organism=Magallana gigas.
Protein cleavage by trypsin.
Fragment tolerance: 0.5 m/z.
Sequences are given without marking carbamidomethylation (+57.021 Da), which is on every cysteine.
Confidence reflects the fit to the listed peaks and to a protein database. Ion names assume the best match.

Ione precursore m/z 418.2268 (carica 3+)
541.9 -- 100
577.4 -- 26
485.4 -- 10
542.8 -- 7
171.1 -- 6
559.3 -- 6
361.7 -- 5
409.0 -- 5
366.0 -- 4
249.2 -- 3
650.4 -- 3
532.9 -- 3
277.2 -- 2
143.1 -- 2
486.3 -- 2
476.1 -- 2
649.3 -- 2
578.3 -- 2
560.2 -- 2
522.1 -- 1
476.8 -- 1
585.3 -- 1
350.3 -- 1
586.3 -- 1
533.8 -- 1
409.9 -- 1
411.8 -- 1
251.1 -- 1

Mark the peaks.
143.1 a2; 171.1 b2; 485.4 y8++; 532.9 y9-H2O++; 541.9 y9++; 577.4 y10++

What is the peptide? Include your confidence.
VALETLEGHQR (confidence 99%)